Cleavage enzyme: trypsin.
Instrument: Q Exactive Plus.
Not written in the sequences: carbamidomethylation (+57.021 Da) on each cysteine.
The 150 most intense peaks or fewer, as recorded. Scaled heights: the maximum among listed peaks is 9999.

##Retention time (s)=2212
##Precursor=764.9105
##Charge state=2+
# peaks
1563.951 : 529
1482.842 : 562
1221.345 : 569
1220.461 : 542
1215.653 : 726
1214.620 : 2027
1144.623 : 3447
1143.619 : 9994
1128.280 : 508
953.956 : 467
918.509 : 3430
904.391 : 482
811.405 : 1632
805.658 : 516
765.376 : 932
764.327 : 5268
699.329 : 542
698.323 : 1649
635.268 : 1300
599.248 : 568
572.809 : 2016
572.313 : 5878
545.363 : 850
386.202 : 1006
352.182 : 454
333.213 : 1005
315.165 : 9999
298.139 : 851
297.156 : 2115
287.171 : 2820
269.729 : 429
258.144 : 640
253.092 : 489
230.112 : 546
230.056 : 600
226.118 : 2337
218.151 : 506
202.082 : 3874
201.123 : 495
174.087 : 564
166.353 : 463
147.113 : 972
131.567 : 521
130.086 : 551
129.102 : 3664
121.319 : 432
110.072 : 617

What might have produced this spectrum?
  NSLAPQGCGVVISVK, 0.99

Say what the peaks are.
[(147.11, "y1"), (333.21, "y3"), (545.36, "y5"), (918.51, "y9"), (1143.62, "y11"), (572.31, "y11++"), (202.08, "b2"), (315.17, "b3"), (386.20, "b4"), (129.10, "y1-H2O"), (130.09, "y1-NH3"), (297.16, "b3-H2O"), (298.14, "b3-NH3"), (174.09, "a2"), (287.17, "a3"), (201.12, "int SL"), (226.12, "int PQ"), (572.81, "y11++ isotope"), (1144.62, "y11 isotope")]

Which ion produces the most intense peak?
The peak at m/z 315.165 is the ion b3, which here means the first 3 residues (NSL), charge 1+.

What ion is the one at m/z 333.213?
At m/z 333.213: y3, corresponding to the last 3 residues (SVK), charge 1+.

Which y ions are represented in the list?
y1, y3, y5, y9 and y11.